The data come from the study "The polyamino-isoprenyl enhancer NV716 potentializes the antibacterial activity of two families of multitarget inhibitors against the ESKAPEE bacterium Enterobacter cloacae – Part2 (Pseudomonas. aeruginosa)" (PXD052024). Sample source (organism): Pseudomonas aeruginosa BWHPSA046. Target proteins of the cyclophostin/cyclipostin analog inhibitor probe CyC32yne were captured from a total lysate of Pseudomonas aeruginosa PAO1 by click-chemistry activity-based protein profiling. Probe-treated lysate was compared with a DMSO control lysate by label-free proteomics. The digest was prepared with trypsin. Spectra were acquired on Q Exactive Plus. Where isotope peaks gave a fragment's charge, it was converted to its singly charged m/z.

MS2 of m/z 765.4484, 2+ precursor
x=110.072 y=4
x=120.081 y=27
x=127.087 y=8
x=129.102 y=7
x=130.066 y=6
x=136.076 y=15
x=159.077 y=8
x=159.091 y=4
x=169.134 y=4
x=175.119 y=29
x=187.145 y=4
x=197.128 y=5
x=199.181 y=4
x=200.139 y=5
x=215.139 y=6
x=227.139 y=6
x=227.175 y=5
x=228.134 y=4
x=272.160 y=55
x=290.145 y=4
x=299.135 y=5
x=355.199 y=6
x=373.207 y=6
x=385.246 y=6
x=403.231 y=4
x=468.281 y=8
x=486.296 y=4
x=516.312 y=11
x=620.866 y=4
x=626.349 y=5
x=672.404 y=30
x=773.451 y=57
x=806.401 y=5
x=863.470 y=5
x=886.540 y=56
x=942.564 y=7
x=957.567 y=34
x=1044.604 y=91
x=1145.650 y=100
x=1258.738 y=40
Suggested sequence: TGILTSAITGVLLDR (confident, 99%)
PTMs: none; Calculated monoisotopic mass: 1528.8825 Da; Precursor mass error: -0.1 ppm; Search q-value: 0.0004; Protein match: Hydrogen cyanide synthase subunit HcnC (hcnC, G3XD12); Residues: 372-386; Precursor neutral mass: 1528.882 Da
Assigned peaks: 175.12 y_1; 290.15 y_2; 403.23 y_3; 516.31 y_4; 672.40 y_6; 773.45 y_7; 886.54 y_8; 957.57 y_9; 1044.60 y_10; 1145.65 y_11; 1258.74 y_12; 159.08 b_2; 272.16 b_3; 385.25 b_4; 486.30 b_5; 620.87 y_12-H2O++; 468.28 b_5-H2O; 626.35 b_7-H2O; 187.15 internal-LT-CO; 197.13 internal-LT-H2O; 199.18 internal-IL-CO; 215.14 internal-LT; 227.18 internal-IL; 373.21 internal-LTSA